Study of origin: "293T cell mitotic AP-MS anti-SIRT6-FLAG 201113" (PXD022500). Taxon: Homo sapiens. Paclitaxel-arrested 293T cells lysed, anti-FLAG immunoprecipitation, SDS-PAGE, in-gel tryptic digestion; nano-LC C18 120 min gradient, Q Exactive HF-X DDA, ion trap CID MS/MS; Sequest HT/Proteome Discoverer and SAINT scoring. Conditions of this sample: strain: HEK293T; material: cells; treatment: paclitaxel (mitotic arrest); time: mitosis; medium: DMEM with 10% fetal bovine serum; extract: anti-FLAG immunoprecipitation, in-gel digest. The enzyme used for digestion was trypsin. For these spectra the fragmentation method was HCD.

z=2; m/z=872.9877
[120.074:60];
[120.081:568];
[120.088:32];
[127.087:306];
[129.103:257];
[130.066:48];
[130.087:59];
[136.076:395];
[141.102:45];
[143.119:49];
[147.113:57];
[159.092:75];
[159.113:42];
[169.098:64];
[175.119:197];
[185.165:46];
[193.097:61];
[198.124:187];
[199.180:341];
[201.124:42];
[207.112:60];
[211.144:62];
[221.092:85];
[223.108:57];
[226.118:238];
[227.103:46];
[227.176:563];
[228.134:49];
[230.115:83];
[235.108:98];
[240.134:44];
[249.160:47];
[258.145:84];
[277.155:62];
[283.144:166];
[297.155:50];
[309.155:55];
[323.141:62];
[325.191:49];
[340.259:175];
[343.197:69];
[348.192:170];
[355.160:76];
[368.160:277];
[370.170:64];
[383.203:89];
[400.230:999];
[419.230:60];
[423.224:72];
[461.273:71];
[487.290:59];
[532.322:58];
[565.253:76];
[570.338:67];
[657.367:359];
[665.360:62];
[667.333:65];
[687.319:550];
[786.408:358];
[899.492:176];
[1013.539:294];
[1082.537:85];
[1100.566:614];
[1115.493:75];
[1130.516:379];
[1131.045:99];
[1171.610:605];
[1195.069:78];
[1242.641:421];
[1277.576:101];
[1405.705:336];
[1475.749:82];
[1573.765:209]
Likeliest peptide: no confident match
Measured neutral mass: 1743.961 Da